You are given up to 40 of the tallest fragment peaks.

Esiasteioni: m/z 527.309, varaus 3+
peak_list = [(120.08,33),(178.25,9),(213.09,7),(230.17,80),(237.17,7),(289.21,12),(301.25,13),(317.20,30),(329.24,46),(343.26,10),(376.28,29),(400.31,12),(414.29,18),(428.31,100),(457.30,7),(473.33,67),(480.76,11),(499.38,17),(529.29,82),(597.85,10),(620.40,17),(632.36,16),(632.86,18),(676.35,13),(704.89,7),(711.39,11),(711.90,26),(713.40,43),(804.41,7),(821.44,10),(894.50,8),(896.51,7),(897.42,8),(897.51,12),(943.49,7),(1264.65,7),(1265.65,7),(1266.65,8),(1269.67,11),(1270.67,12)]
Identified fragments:
120.08 Imm-F
230.17 intact tag
237.17 y(2)^2
289.21 a(1)
317.20 b(1)
376.28 y(1)
473.33 y(2)
480.76 b(6)^2
529.29 b(3)
620.40 y(3)
632.36 y(8)^2
632.86 y(8)^2 13C
676.35 b(4)
804.41 b(5)
943.49 b(6)-NH3
Leading candidate: [+229.1629]-SPDFQRFPK[+229.1629]
How sure: 0.99
Calculated mass: 1578.8924 Da; Explained intensity: 50%; Cleavages seen: 7 of 8; From protein: 1,4-dihydroxy-2-naphthoyl-CoA synthase (menB, B8FTZ0); Protein's organism: Desulfitobacterium hafniense; Stretches of unproven order: P2-D3

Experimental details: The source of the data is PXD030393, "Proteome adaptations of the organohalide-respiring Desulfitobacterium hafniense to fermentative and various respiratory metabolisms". The origin of the sample is Desulfitobacterium hafniense DCB-2. Conditions of this sample: strain: DCB-2; material: cells; extract: OFF-Gel peptide fraction; fraction: 12. Proteins were digested with trypsin. Mass spectrometer Orbitrap Fusion Lumos, fragmentation HCD.